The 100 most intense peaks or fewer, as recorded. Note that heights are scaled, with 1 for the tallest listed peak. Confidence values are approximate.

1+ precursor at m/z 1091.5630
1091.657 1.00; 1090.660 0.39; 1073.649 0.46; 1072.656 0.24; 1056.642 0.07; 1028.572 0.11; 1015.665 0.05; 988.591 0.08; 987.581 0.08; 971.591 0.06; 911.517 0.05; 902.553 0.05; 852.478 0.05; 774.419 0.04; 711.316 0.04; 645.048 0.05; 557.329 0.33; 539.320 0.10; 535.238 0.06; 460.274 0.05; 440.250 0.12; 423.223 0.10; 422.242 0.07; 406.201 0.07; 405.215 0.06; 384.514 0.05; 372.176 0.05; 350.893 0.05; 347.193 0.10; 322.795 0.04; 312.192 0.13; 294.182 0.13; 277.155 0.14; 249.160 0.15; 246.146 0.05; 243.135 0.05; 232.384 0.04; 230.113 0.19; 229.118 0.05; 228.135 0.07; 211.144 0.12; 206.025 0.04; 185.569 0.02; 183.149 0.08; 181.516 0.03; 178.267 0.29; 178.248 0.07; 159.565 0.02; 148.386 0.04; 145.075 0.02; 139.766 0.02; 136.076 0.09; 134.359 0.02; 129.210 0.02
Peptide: YLEEPLTQV - almost certain
Calculated mass: 1090.5546 Da
Precursor mass error: +1.0 ppm
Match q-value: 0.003
Source protein: Ragulator complex protein LAMTOR2 (LAMTOR2, Q9Y2Q5)
Measured neutral mass: 1090.556 Da
Order not shown by the fragments: Y1-L2, Q8-V9
Assigned peaks: 136.076 imm Y; 228.135 y(2)-H2O; 246.146 y(2); 249.160 a(2); 277.155 b(2); 294.182 int PLT-H2O; 312.192 int PLT; 347.193 y(3); 372.176 int LEE; 406.201 b(3); 440.250 int PLTQ; 460.274 y(4); 535.238 b(4); 539.320 y(5)-H2O; 557.329 y(5)

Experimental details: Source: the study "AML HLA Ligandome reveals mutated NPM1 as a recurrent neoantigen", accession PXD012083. Organism: Homo sapiens. Conditions of this sample: clinical group: acute myeloid leukemia; extract: HLA-bound peptides (immunoprecipitation). Note that the peptides were measured with no protease digestion. Fragmentation mode: HCD.